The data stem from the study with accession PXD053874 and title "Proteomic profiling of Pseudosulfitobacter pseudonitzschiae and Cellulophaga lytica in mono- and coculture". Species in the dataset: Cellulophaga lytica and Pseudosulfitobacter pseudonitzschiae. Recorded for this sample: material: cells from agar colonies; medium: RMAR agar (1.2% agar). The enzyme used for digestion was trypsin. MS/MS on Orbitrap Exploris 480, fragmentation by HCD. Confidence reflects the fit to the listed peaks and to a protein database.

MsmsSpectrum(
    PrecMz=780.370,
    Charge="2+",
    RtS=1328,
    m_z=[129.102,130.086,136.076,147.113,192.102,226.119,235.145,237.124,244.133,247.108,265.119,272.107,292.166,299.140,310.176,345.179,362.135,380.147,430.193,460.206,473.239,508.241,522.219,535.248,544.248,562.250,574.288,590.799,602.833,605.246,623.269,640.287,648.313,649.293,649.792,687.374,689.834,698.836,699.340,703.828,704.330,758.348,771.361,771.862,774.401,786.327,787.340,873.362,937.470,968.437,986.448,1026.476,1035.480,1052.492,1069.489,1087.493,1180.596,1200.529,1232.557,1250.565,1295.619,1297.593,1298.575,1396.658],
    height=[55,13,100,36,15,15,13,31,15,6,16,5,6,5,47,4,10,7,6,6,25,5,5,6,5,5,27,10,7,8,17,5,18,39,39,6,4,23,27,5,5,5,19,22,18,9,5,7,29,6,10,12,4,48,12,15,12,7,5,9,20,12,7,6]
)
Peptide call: YTDKDYSITYYK
Est. probability: 99%
Other possibilities: n/a
Intensity explained: 77%
Bond coverage: 11 of 11
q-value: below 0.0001
Order not fixed by the main ion series: none
Fragment annotation: 129.102 = y1-18; 130.086 = y1-17; 136.076 = imm. Y; 147.113 = y1; 237.124 = a2; 247.108 = b2-18; 265.119 = b2; 292.166 = y2-18; 310.176 = y2; 345.179 = internal-TDK; 362.135 = b3-18; 380.147 = b3; 460.206 = internal-TDKD; 473.239 = y3; 508.241 = b4; 522.219 = internal-DKDY; 535.248 = b9-18^2; 544.248 = b9^2; 574.288 = y4; 590.799 = y9^2; 623.269 = b5; 648.313 = y10^2; 687.374 = y5; 689.834 = y11-18^2; 698.836 = y11^2; 699.340 = y11^2+i; 771.361 = p-18^2; 771.862 = p-17^2; 774.401 = y6; 786.327 = b6; 873.362 = b7; 937.470 = y7; 968.437 = b8-18; 986.448 = b8; 1035.480 = y8-17; 1052.492 = y8; 1069.489 = b9-18; 1087.493 = b9; 1180.596 = y9; 1232.557 = b10-18; 1250.565 = b10; 1295.619 = y10; 1396.658 = y11